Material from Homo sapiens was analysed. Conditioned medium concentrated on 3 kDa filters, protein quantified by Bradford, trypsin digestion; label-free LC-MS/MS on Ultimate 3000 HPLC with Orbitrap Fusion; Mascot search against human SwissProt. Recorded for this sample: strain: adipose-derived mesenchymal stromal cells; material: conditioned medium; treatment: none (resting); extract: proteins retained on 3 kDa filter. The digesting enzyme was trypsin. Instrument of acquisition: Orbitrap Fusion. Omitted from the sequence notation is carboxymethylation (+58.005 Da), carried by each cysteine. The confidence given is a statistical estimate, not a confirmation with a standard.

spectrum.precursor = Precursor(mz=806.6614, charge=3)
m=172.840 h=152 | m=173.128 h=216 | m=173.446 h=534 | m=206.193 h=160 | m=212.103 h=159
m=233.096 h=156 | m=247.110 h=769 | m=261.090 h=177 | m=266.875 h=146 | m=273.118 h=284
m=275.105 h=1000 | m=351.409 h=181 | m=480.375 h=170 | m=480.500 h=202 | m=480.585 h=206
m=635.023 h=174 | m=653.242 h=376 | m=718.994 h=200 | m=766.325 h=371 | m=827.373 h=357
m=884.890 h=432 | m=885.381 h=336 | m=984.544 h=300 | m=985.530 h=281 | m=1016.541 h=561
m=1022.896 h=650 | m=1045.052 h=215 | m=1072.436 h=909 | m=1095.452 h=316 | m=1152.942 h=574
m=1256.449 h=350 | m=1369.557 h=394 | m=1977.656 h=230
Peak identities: y5 653.242 | y6 +I 766.325 | y9 +DDV 1095.452 | y10 +C 1256.449 | y11 +L 1369.557 | y14++ +GKV 827.373 | y15++ +N(+0.98) 884.890 | y17++ +CD 1022.896 | y18++ +V 1072.436 | y19++ +C 1152.942 | b2 +IC 275.105 | a2 247.110 | int CV-CO 233.096 | int CV 261.090
Proposed peptides:
* ICVCDN(+0.98)GKVLCDDVICDETK | confident
Mods: deamidation on N6; Molecular formula: C96H156N22O42S4; Error: -0.3 ppm; Explained intensity: 59%; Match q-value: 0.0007; Protein: Collagen alpha-1(I) chain (COL1A1, P02452); Protein positions: 60-79